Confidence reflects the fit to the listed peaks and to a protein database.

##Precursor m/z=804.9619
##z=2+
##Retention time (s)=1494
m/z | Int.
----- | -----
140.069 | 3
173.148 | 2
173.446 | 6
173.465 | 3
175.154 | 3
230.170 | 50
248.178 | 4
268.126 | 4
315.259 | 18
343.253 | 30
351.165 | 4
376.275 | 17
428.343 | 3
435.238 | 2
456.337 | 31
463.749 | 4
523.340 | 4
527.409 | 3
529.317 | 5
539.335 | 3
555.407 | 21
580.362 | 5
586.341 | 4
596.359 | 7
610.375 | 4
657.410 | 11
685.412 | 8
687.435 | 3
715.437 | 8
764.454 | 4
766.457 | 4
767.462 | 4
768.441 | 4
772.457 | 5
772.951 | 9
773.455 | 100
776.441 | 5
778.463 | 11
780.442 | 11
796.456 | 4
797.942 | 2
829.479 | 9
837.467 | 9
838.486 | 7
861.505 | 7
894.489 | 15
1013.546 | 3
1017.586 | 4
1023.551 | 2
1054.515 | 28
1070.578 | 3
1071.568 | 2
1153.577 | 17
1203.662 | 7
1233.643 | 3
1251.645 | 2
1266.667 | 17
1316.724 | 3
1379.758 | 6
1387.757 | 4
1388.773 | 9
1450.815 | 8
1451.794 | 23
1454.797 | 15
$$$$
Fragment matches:
* 376.275 = y1 +K(+229.16)
* 539.335 = y2 +Y
* 596.359 = y3 +G
* 780.442 = y5 +PS
* 837.467 = y6 +G
* 894.489 = y7 +G
* 1054.515 = y8 +C(+57.02)
* 1153.577 = y9 +V
* 1266.667 = y10 +L
* 343.253 = b1 +(+229.16)-I
* 456.337 = b2 +L
* 555.407 = b3 +V
* 715.437 = b4 +C(+57.02)
* 772.457 = b5 +G
* 829.479 = b6 +G
* 1070.578 = b9 +PSG
* 1233.643 = b10 +Y
* 315.259 = a1
* 428.343 = a2
* 527.409 = a3
* 687.435 = a4
* 796.456 = precursor-NH3++
* 230.170 = cleaved tag
Call: (+229.16)-ILVC(+57.02)GGPSGYK(+229.16) [99%]
Mods: a TMT 6/10/11-plex tag on the N-terminus, carbamidomethylation on C4 and a TMT 6/10/11-plex tag on K11; Molecular formula: C67[13C]8H123N15[15N]2O19S; Theoretical neutral mass: 1607.9111 Da; Bond coverage: 9 of 10; Observed mass: 1607.909 Da; Residues the ladder does not order: P7-S8

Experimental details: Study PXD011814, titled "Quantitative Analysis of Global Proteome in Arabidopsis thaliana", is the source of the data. Taxon: Arabidopsis thaliana. Liquid nitrogen grinding, urea lysis, TCA precipitation, trypsin digestion, TMT 6-plex labelling, high pH RP-HPLC into 18 fractions, nanoLC-MS/MS on Q Exactive with EASY-nLC 1000. The sample: material: seedling. Proteins were proteolysed with trypsin. Instrument used: Q Exactive. Fragmentation used: HCD.